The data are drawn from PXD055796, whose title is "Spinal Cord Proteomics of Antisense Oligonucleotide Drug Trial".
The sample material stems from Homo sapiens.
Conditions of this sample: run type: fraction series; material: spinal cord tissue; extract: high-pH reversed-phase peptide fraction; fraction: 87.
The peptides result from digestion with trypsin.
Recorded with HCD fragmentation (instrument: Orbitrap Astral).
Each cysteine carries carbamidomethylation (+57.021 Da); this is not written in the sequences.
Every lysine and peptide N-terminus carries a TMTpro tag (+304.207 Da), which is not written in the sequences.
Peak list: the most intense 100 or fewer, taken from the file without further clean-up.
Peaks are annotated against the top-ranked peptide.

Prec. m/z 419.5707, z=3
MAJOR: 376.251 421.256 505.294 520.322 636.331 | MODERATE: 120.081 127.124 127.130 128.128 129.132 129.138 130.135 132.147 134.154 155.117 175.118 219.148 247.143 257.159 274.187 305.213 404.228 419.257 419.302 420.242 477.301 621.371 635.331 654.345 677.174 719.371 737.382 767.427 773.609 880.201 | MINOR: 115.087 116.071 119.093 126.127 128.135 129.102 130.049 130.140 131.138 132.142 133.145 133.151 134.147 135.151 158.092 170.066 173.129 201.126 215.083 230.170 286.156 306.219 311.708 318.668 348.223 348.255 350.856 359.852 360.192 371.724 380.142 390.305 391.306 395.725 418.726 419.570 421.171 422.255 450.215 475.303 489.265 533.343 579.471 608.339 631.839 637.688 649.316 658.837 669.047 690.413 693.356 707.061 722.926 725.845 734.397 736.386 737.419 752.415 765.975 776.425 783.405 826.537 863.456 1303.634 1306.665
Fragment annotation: 175.118 = y1, 274.187 = y2, 421.256 = y3, 520.322 = y4, 621.371 = y5, 752.415 = y6, 376.251 = b1, 505.294 = b2, 636.331 = b3, 737.382 = b4, 158.092 = y1-NH3, 257.159 = y2-NH3, 404.228 = y3-NH3, 734.397 = y6-H2O, 719.371 = b4-H2O, 348.255 = a1, 477.301 = a2, 608.339 = a3, 419.570 = precursor^3, 219.148 = VF-CO internal, 247.143 = VF internal, 120.081 = imm F, 305.213 = tag ion, 126.127 = tag reporter, 127.124 = tag reporter, 127.130 = tag reporter, 128.128 = tag reporter, 128.135 = tag reporter, 129.132 = tag reporter, 129.138 = tag reporter, 130.135 = tag reporter, 130.140 = tag reporter, 131.138 = tag reporter, 132.142 = tag reporter, 132.147 = tag reporter, 133.145 = tag reporter, 133.151 = tag reporter, 134.147 = tag reporter, 134.154 = tag reporter, 135.151 = tag reporter, 306.219 = tag ion M+1
Proposed peptides:
1) AEMTVFVR - 0.99
PTMs: only the fixed ones | Error: -1.3 ppm | Bond coverage: 7 of 7 | Source protein: Heme-binding protein 2 (HEBP2, Q9Y5Z4) | Protein's organism: Homo sapiens | Measured neutral mass: 1255.690 Da